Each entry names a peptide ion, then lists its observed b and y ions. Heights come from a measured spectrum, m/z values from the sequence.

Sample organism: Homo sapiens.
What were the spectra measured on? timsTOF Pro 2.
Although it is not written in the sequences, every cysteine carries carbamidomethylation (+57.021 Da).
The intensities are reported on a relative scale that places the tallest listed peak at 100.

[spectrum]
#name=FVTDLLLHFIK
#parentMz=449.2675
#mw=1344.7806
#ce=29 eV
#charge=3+
No.,mass,norm. int.,assignment
1,329.208,100.0,y5^2
2,470.269,93.5,b8^2
3,407.265,85.4,y3
4,599.863,77.2,y10^2
5,883.576,72.4,y7
6,247.144,70.8,b2
7,463.219,65.9,b4
8,550.329,65.9,y9^2
9,770.492,55.3,y6
10,998.603,48.8,y8
11,544.324,43.9,y4
12,1099.651,43.1,y9
13,657.408,29.3,y5

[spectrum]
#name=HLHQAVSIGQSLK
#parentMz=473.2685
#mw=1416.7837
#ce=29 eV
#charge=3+
No.,mass,norm. int.,assignment
1,258.638,100.0,b4^2
2,387.206,82.1,b7^2
3,587.305,68.2,b5
4,902.531,49.7,y9
5,645.393,49.2,y6
6,831.493,43.6,y8
7,732.425,43.0,y7
8,388.209,40.8,b3
9,943.511,33.5,b9
10,532.309,32.4,y5
11,260.197,5.0,y2

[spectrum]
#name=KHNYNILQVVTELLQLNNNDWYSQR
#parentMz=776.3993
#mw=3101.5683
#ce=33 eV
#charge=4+
No.,mass,norm. int.,assignment
1,719.329,100.0,y11^2
2,506.272,83.9,b8^2
3,897.499,76.6,b15^2
4,541.736,75.8,y8^2
5,739.352,75.0,y5
6,390.210,70.2,y3
7,770.394,67.7,b6
8,947.458,66.9,y15^2
9,1309.592,63.7,y10
10,555.806,62.9,b9^2
11,598.758,59.7,y9^2
12,1110.605,58.9,b9
13,553.273,54.8,y4
14,776.928,54.8,b13^2
15,854.379,48.4,y6
16,883.478,41.9,b7
17,655.300,36.3,y10^2
18,1068.084,7.3,b18^2
19,1182.619,7.3,b20^2

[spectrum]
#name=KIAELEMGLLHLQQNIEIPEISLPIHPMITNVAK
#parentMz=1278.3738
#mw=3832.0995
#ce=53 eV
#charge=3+
No.,mass,norm. int.,assignment
1,981.030,100.0,b17^2
2,880.492,83.1,y16^2
3,767.445,75.9,y14^2
4,937.034,75.0,y17^2
5,873.486,74.1,y8
6,1037.572,74.1,b18^2
7,317.218,50.0,y3
8,1220.682,39.3,y11
9,1235.682,20.5,b11

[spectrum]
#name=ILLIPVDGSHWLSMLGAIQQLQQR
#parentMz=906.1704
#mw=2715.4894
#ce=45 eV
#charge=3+
No.,mass,norm. int.,assignment
1,1132.584,100.0,y20^2
2,340.259,65.2,b3
3,227.175,64.6,b2
4,544.320,63.4,y4
5,948.499,49.4,y16^2
6,400.722,45.7,y6^2
7,431.236,42.1,y3
8,800.437,41.5,y6
9,672.379,40.8,y5
10,913.521,39.6,y7
11,908.545,39.0,b9
12,1041.580,32.3,y9
13,1189.126,31.7,y21^2
14,1372.737,31.7,y12
15,1671.900,31.1,y14
16,453.344,30.5,b4
17,1245.668,27.4,y22^2
18,1154.664,23.8,y10
19,984.559,18.9,y8
20,1285.704,15.9,y11
21,1485.821,12.8,y13

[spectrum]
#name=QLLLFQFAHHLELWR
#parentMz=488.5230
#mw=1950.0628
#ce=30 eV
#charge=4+
No.,mass,norm. int.,assignment
1,604.820,100.0,y9^2
2,853.468,80.4,y6
3,742.383,77.6,y11^2
4,474.282,60.7,y3
5,668.849,60.3,y10^2
6,798.925,54.8,y12^2
7,855.467,43.8,y13^2
8,743.445,39.3,b6
9,990.527,38.8,y7
10,531.286,34.3,y8^2
11,603.325,33.8,y4
12,1336.691,32.0,y10
13,615.386,28.3,b5
14,355.234,27.4,b3
15,716.409,26.5,y5
16,427.238,26.0,y6^2
17,495.767,24.2,y7^2
18,1061.564,19.2,y8
19,1208.632,5.5,y9
20,468.318,4.1,b4

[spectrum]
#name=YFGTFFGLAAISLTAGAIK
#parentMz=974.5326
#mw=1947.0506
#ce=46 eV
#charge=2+
No.,mass,norm. int.,assignment
1,388.255,100.0,y4
2,1185.720,70.6,y13
3,944.578,69.0,y10
4,760.456,64.5,y8
5,1015.615,64.0,y11
6,459.293,56.3,y5
7,820.366,50.2,b7
8,311.139,47.2,b2
9,469.208,47.2,b4
10,560.340,45.7,y6
11,368.160,45.2,b3
12,673.424,42.7,y7
13,260.197,42.1,y2
14,1188.609,38.6,b11
15,873.540,36.0,y9
16,1075.525,36.0,b10
17,1004.488,31.0,b9
18,1128.699,29.4,y12
19,763.345,28.9,b6
20,1332.789,27.9,y14
21,933.451,26.4,b8
22,616.277,12.2,b5
23,1479.857,10.7,y15

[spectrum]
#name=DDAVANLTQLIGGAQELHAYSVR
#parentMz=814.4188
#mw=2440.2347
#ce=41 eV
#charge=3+
No.,mass,norm. int.,assignment
1,985.526,100.0,y18^2
2,302.098,87.2,b3
3,821.439,81.1,y15^2
4,644.326,70.5,y12^2
5,699.331,69.6,b7
6,595.320,56.8,y5
7,615.815,56.4,y11^2
8,401.167,52.0,b4
9,1021.045,43.6,y19^2
10,871.963,43.2,y16^2
11,423.235,42.3,y7^2
12,974.505,41.8,y8
13,361.219,38.8,y3
14,472.204,38.3,b5
15,757.410,37.5,y14^2
16,1102.564,36.6,y9
17,1339.685,33.9,b14
18,732.379,31.3,y6
19,928.505,31.3,y17^2
20,586.247,30.4,b6
21,524.283,29.5,y4
22,700.868,29.5,y13^2
23,1154.605,27.3,b11
24,1287.644,25.6,y12
25,1400.728,25.6,y13
26,1041.521,25.1,b10
27,1070.579,23.8,y20^2
28,231.061,23.4,b2
29,1084.535,23.4,b21^2
30,1513.812,22.9,y14
31,928.437,22.0,b9
32,587.304,20.3,y10^2
33,1230.623,18.1,y11
34,845.463,11.9,y7

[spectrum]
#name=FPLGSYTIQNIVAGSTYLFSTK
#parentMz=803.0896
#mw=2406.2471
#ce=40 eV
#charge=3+
No.,mass,norm. int.,assignment
1,1074.547,100.0,y10
2,1173.615,83.3,y11
3,879.461,62.2,b8
4,946.488,49.2,y8
5,595.345,48.1,y5
6,1007.520,43.1,b9
7,1003.509,41.1,y9
8,665.329,39.6,b6
9,1121.563,39.1,b10
10,766.377,38.6,b7
11,502.258,25.7,y9^2
12,758.408,25.5,y6
13,537.777,23.4,y10^2
14,859.456,19.7,y7
15,415.234,19.1,b4
16,248.160,18.7,y2
17,482.261,18.7,y4
18,587.311,15.8,y11^2
19,1234.647,11.6,b11
20,335.193,11.3,y3
21,1333.715,11.3,b12
22,502.266,9.5,b5
23,1286.699,9.3,y12
24,358.213,6.1,b3
25,821.446,6.0,y15^2
26,1025.528,4.6,y19^2
27,997.017,3.1,y18^2
28,1400.742,2.3,y13
29,245.128,1.5,b2